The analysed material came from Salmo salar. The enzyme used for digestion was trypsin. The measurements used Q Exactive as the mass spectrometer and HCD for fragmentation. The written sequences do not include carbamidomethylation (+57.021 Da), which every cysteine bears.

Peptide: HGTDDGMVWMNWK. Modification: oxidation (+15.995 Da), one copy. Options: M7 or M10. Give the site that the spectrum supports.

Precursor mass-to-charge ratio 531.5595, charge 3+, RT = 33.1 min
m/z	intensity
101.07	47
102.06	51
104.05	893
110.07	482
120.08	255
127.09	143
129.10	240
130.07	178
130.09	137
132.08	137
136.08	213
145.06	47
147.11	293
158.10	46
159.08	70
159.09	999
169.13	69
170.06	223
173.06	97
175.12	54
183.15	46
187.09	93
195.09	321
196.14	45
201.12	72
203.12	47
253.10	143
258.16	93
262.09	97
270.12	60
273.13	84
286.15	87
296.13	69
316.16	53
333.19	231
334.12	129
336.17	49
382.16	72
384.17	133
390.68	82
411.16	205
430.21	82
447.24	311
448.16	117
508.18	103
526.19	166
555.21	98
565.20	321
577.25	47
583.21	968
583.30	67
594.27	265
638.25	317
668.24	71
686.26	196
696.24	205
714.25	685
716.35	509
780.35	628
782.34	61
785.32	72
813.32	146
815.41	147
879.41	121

y4 at 594.27, b7 at 714.25 and y5 at 780.35 will fit M10 but will not fit M7. The modified residue is M10: HGTDDGMVWM[+15.9949]NWK.

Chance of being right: 0.99
Interpreted peaks:
159.09	imm(W)
583.21	b6
104.05	imm(M)
714.25	b7
780.35	y5
716.35	y5-CH4SO
110.07	imm(H)
565.20	b6-H2O
195.09	b2
447.24	y3
147.11	y1
594.27	y4
129.10	y1-H2O
333.19	y2
411.16	b4
696.24	b7-H2O
686.26	a7
526.19	b5
813.32	b8
130.09	y1-NH3
334.12	internal WM[+15.9949]
879.41	y6
448.16	internal WM[+15.9949]N
508.18	b5-H2O
555.21	a6
262.09	internal M[+15.9949]N
173.06	internal DG
258.16	internal VW-CO
286.15	internal VW
390.68	y5++
430.21	y3-NH3
785.32	a8
382.16	y5-NH3++
159.08	internal GT
296.13	b3
316.16	y2-NH3
145.06	internal DG-CO